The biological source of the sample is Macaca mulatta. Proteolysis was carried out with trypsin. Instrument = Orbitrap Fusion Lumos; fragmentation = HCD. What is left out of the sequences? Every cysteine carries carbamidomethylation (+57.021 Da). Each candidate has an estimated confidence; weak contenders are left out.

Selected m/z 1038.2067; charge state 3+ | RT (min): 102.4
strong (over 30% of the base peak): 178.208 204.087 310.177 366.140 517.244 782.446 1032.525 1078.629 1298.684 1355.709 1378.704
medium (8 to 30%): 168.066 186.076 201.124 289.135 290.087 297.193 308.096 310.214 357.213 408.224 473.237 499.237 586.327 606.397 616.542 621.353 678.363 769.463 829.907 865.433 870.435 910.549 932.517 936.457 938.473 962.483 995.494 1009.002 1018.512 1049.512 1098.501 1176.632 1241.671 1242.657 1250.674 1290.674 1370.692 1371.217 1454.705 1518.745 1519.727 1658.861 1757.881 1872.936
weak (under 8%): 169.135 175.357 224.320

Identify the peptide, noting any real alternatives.
EVKCPFPLRPDN(deam)GFVNYPAKPVLYYK
Match confidence: 0.95

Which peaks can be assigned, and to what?
310.177  y2
473.237  y3
586.327  y4
782.446  y6
910.549  y7
1078.629  y9
1241.671  y10
621.353  y10^2
1355.709  y11
678.363  y11^2
1176.632  y20^2
1298.684  y22^2
1378.704  y23^2
357.213  b3
517.244  b4
1454.705  b12
829.907  b14^2
1757.881  b15
936.457  b16^2
499.237  b4-18
870.435  b15-18^2
1009.002  b17-18^2
201.124  a2
1032.525  prec-17^3
289.135  internal KC
297.193  internal PAK
310.214  internal PVL
606.397  internal PAKPVL

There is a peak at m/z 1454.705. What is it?
Identity of m/z 1454.705: b12 - the first 12 residues (EVKCPFPLRPDN), charge 1+.